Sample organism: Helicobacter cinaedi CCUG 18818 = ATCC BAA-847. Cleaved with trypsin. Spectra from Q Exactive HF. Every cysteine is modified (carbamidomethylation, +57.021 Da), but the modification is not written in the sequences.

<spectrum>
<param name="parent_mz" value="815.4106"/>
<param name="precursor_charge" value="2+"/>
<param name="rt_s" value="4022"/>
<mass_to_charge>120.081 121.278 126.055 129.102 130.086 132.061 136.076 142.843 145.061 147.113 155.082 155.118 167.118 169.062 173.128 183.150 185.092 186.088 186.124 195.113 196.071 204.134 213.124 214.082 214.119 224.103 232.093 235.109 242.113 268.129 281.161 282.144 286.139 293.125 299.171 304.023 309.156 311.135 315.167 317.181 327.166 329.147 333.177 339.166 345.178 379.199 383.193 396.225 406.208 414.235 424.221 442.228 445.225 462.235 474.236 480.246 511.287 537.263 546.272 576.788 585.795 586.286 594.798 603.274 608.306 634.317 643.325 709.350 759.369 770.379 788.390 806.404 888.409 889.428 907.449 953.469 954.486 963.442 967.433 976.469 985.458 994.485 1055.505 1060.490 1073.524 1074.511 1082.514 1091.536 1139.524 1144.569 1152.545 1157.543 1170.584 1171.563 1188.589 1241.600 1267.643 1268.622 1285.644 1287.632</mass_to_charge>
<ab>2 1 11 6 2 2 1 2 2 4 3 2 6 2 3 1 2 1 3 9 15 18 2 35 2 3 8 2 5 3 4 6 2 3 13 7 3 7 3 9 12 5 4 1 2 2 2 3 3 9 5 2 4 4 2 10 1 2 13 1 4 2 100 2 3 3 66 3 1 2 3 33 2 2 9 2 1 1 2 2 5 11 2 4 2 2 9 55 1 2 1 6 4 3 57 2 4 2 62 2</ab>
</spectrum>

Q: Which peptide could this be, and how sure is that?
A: GSSLPPPSTPTQFEGK
ID confidence: very high
Runners-up: none found

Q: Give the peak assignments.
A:
  147.113 y1
  204.134 y2
  333.177 y3
  480.246 y4
  608.306 y5
  709.350 y6
  806.404 y7
  907.449 y8
  994.485 y9
  1091.536 y10
  546.272 y10++
  1188.589 y11
  594.798 y11++
  1285.644 y12
  643.325 y12++
  145.061 b2
  232.093 b3
  345.178 b4
  442.228 b5
  129.102 y1-H2O
  130.086 y1-NH3
  186.124 y2-H2O
  315.167 y3-H2O
  462.235 y4-H2O
  788.390 y7-H2O
  445.225 y8-H2O++
  976.469 y9-H2O
  1073.524 y10-H2O
  1074.511 y10-NH3
  537.263 y10-H2O++
  1170.584 y11-H2O
  1171.563 y11-NH3
  585.795 y11-H2O++
  586.286 y11-NH3++
  1267.643 y12-H2O
  1268.622 y12-NH3
  634.317 y12-H2O++
  214.082 b3-H2O
  327.166 b4-H2O
  424.221 b5-H2O
  317.181 a4
  414.235 a5
  167.118 int. PP-CO
  185.092 int. PS
  195.113 int. PP
  268.129 int. PST-H2O
  282.144 int. PPS
  286.139 int. PST
  379.199 int. PPPS
  383.193 int. PPST
  474.236 int. PTQF
  603.274 int. PTQFE
  120.081 immonium F

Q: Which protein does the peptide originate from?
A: Fibronectin type III domain protein (HCBAA847_1907, A0AAI8MNT0), residues 322 to 337.

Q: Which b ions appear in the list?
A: b2, b3, b4 and b5.